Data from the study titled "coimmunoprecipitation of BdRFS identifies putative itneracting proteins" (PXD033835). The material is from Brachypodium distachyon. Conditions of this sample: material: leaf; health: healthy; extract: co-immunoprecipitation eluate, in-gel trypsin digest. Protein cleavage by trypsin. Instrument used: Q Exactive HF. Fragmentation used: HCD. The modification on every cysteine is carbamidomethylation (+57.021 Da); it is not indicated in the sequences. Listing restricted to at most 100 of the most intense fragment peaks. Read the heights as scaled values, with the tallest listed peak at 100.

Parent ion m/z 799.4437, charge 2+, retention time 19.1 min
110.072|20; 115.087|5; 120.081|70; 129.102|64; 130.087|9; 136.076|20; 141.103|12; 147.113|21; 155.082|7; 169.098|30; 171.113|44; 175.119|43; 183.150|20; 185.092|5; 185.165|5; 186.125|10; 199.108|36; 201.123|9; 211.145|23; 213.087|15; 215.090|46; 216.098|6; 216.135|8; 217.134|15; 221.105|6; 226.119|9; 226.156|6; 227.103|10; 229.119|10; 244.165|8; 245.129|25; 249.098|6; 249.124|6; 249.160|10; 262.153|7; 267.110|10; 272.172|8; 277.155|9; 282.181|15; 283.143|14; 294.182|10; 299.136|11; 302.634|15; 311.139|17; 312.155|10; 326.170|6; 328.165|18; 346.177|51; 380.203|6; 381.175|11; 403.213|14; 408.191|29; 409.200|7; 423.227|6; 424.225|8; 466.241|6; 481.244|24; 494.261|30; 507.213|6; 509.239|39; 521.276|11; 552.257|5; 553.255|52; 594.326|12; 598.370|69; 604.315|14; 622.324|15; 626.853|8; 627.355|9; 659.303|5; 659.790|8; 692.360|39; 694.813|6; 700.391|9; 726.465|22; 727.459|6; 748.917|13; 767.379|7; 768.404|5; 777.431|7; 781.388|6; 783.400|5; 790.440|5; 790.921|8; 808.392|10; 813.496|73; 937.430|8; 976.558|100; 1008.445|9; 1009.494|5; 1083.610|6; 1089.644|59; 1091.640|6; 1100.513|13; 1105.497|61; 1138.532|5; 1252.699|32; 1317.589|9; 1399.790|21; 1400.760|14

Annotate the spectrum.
[(120.081, "F immonium"), (136.076, "Y immonium"), (171.113, "a2"), (175.119, "y1"), (199.108, "b2"), (216.135, "SK internal"), (217.134, "PF-CO internal"), (226.119, "PQ internal"), (226.156, "KP internal"), (245.129, "PF internal"), (249.160, "YL-CO internal"), (277.155, "YL internal"), (283.143, "FY-CO internal"), (311.139, "FY internal"), (328.165, "b3-H2O"), (346.177, "b3"), (408.191, "PFY internal"), (424.225, "FYL internal"), (481.244, "a4"), (509.239, "b4"), (521.276, "PFYL internal"), (594.326, "a5"), (598.370, "y5"), (604.315, "b5-H2O"), (622.324, "b5"), (626.853, "y10++"), (627.355, "y10++ isotope"), (700.391, "y11++"), (726.465, "y6"), (748.917, "y12++"), (767.379, "b6-H2O"), (790.440, "precursor-H2O++"), (790.921, "precursor-NH3++"), (813.496, "y7"), (976.558, "y8"), (1089.644, "y9"), (1252.699, "y10"), (1399.790, "y11")]

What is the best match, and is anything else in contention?
TPFYLYSKPQVVR
How sure: firm
Also possible: none

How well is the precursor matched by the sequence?
Taking 799.4405 as the calculated m/z, the error equals +4.0 ppm.

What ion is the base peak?
It is y8 at m/z 976.558: the last 8 residues (YSKPQVVR), charge 1+.

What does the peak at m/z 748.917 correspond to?
The ion at m/z 748.917 is y12++, corresponding to the last 12 residues (PFYLYSKPQVVR), charge 2+.